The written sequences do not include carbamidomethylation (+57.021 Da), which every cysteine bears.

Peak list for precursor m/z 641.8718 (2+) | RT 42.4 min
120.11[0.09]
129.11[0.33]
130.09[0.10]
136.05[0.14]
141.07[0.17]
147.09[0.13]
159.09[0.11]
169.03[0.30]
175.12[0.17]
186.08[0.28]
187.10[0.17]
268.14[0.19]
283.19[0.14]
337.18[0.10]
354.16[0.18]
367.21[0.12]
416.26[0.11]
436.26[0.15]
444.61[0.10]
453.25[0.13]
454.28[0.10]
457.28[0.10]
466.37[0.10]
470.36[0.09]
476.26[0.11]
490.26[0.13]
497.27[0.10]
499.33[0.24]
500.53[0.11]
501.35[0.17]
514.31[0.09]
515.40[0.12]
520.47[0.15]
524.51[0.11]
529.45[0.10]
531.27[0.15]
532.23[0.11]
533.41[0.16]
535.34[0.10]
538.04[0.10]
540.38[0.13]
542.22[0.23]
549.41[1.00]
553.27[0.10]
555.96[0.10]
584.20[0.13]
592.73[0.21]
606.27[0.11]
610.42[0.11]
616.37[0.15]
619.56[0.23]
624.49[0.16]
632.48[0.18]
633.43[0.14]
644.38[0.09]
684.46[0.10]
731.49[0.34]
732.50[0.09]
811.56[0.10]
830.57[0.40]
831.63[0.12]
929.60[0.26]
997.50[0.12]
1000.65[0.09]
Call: ANPAVVN[Deamidated]DLLKK (almost certain, 98%)
Modifications: deamidation on N7
Chemical formula: C57H99N15O18
Monoisotopic mass: 1281.7293 Da
Precursor mass error: -0.2 ppm
Share of listed intensity explained: 42%
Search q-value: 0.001
Protein match: Aspartyl/glutamyl-tRNA(Asn/Gln) amidotransferase subunit B (gatB, A0ABU5LRN3)
Position in protein: 478-489
Residues whose order the peaks leave open: A1-N2, L9-K11
Labelled peaks: {"y1-H2O": 129.11, "y1": 147.09, "b2-NH3": 169.03, "b2": 186.08, "b3": 283.19, "b4-NH3": 337.18, "b4": 354.16, "b5-NH3": 436.26, "b5": 453.25, "y4": 501.35, "y10^2+": 549.41, "y5": 616.37, "y6": 731.49, "y6 iso1": 732.50, "y7": 830.57, "y7 iso1": 831.63, "y8": 929.60, "y9": 1000.65}

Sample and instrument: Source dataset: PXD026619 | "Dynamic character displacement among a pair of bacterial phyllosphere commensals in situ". The study's record names Rhizobium sp. Leaf68 and Sphingomonas sp. Leaf257. The digest was prepared with trypsin. Spectra from Orbitrap Fusion, fragmentation method HCD. The fragment scans are low resolution (about ±0.5 m/z).